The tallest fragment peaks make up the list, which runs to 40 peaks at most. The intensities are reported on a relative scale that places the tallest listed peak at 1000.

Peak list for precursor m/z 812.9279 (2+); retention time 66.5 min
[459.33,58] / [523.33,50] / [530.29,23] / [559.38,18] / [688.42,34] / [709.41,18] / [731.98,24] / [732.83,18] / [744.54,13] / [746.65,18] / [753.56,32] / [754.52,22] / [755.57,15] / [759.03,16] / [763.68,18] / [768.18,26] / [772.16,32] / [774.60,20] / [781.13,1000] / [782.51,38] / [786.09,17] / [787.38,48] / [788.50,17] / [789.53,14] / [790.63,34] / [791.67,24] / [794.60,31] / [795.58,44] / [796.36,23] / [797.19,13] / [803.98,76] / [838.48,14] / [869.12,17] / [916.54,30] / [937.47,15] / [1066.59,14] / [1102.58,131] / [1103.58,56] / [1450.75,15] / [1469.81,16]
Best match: [TMT6plex]-SIEEVEADM[Oxidation]K[TMT6plex]
Conf.: 0.99
Modifications: a TMT 6/10/11-plex tag on the N-terminus, oxidation on M9 and a TMT 6/10/11-plex tag on K10; Precursor error: -1.2 ppm; Protein match: Coiled-coil domain-containing protein 22 (CCDC22, O60826); Protein positions: 347-356; Species: Homo sapiens; Measured neutral mass: 1623.841 Da; Residues whose order the peaks leave open: S1-E3, A7-D8, M9-K10
Peak labels: 523.33: y2, 709.41: y4, 559.38: b3, 688.42: b4, 787.38: b5, 916.54: b6, 1102.58: b8, 803.98: precursor-H2O++, 788.50: b5 M+1, 1103.58: b8 M+1

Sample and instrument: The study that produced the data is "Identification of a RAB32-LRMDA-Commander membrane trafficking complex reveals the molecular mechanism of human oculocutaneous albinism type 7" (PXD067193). Origin (species): Homo sapiens. Recorded for this sample: material: GFP-trap pulldown from cultured cells; treatment: GFP-trap pull-down; method: TMT 10plex, high-pH fractionated, SPS-MS3, Proteome Discoverer result file. Proteins were digested with trypsin. The spectra were recorded with CID fragmentation. The fragment scans are low resolution (about ±0.5 m/z).